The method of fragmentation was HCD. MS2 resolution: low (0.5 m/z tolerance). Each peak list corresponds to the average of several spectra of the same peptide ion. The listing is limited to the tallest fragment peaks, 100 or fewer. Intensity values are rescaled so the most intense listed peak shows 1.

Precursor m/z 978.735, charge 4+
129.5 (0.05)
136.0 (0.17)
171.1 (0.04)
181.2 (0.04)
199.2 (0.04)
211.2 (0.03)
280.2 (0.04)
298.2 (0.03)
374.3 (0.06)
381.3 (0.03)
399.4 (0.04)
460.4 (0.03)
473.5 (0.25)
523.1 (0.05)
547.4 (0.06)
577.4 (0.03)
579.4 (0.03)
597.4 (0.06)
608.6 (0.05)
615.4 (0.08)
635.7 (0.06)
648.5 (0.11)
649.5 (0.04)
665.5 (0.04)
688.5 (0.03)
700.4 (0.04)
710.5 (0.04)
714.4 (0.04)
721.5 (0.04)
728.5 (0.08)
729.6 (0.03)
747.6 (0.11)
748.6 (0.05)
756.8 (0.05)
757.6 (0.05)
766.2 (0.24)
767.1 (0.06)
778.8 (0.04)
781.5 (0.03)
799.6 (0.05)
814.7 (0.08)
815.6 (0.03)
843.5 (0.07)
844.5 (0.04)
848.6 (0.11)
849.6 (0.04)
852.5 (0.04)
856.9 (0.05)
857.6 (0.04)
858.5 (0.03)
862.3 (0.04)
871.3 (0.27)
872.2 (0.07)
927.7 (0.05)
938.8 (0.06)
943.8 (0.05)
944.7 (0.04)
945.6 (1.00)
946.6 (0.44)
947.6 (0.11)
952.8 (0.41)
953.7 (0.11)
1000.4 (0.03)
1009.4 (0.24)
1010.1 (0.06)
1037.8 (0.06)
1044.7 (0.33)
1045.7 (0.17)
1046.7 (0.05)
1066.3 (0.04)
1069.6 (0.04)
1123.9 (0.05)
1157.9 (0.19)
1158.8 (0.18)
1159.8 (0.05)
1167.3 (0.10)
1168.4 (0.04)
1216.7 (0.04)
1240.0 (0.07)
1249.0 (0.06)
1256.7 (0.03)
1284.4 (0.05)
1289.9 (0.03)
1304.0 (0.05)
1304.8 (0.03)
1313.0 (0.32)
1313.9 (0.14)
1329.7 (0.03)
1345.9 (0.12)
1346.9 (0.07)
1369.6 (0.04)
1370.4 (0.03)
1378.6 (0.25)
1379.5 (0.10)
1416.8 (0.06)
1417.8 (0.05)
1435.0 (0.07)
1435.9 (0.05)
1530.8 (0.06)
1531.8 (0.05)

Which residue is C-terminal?
That is lysine (K).

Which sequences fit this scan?
KWFDEHPEFLSNPLYIGGDSYAGMIVPTVTSEIAK
Confidence: 99%

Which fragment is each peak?
460.4 -> y4+, 547.4 -> y5+, 648.5 -> y6+, 747.6 -> y7+, 848.6 -> y8+, 945.6 -> y9+, 473.5 -> y9++, 1044.7 -> y10+, 1157.9 -> y11+, 1345.9 -> y13+, 577.4 -> b4+, 843.5 -> b6+, 1069.6 -> b8+, 1216.7 -> b9+, 1329.7 -> b10+, 1530.8 -> b12+, 766.2 -> b12++, 871.3 -> b14++, 952.8 -> b15++, 1009.4 -> b16++, 1037.8 -> b17++, 1066.3 -> b18++, 1123.9 -> b19++, 1167.3 -> b20++, 1313.0 -> b23++, 1378.6 -> b24++, 927.7 -> y9-H2O+, 688.5 -> b5-H2O+, 136.0 -> immonium Y, 649.5 -> y6+ 13C, 748.6 -> y7+ 13C, 844.5 -> b6+ 13C, 849.6 -> y8+ 13C, 946.6 -> y9+ 13C, 1045.7 -> y10+ 13C, 1346.9 -> y13+ 13C, 1531.8 -> b12+ 13C

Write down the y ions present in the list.
y4, y5, y6, y7, y8, y9, y10, y11 and y13.

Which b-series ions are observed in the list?
b4, b6, b8, b9, b10, b12, b14, b15, b16, b17, b18, b19, b20, b23 and b24.

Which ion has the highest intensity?
You are looking at y9+ at m/z 945.6, which corresponds to the last 9 residues (PTVTSEIAK), charge 1+.

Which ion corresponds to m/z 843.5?
Ion b6+ is the peak at m/z 843.5: the first 6 residues (KWFDEH), charge 1+.